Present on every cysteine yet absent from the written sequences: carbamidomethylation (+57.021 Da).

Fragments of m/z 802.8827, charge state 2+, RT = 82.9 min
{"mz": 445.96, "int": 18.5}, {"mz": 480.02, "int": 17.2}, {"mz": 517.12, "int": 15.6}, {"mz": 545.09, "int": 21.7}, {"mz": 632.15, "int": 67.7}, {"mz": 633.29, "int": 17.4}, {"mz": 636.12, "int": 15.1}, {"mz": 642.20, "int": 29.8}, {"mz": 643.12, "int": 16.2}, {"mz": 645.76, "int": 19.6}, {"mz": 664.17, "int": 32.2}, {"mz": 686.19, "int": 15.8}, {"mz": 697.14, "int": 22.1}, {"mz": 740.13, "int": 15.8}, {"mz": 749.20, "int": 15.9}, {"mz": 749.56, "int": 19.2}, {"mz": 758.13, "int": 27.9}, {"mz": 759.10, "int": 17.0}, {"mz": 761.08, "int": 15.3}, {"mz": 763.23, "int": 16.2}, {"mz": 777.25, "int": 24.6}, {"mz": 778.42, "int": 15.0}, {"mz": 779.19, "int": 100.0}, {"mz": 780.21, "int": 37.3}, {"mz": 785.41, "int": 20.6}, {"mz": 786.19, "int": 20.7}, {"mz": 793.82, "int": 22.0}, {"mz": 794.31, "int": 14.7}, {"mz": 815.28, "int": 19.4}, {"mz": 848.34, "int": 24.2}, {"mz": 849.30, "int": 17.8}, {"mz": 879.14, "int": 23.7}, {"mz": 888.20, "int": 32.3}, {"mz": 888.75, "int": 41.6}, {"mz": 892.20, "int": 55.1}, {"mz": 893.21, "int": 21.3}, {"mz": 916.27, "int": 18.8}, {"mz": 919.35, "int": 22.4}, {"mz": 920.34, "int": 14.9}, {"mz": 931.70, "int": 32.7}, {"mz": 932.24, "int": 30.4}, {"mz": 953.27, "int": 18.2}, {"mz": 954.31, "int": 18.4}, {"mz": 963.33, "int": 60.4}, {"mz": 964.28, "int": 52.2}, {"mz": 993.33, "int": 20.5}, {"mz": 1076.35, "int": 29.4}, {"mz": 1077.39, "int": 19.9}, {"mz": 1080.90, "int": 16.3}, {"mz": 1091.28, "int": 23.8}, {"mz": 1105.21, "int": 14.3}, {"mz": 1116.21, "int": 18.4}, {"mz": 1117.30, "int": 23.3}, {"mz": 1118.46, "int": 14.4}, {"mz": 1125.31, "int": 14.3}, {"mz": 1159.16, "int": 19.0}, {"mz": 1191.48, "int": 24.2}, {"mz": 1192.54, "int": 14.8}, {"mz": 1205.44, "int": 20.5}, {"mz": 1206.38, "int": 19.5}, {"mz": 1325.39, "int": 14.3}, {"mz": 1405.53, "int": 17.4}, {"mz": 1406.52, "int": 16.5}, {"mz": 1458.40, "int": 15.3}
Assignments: y4+ 517.12, y5+ 632.15, y6+ 763.23, y7+ 892.20, y8+ 963.33, y9+ 1076.35, y10+ 1205.44, y12+ 1405.53, b6+ 642.20, b13+ 1458.40, parent-H2O++ 793.82, y5+ iso1 633.29, b6+ iso1 643.12, y7+ iso1 893.21, y9+ iso1 1077.39, y10+ iso1 1206.38, y12+ iso1 1406.52
Interpretation: AQEAEIAEMN(deam)AWLK
ID confidence: 98%
Also possible: none found
Modified residues: deamidation on N10
Formula: C70H109N17O24S
Mass error: -2.7 ppm
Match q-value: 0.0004
Observed mass: 1603.751 Da
Order not fixed by the main ion series: A1-Q2, E3-A4, A11-L13

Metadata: Sample source (organism): Rhizobium cf. leguminosarum. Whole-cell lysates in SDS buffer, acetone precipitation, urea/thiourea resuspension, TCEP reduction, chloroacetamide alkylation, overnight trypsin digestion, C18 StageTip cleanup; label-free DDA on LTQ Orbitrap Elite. Sample details: material: whole cell lysate; treatment: sulfoquinovose. The peptides come from proteins digested with trypsin. Acquisition: CID on LTQ Orbitrap Elite. Fragment masses are of low resolution, good to about 0.5 m/z.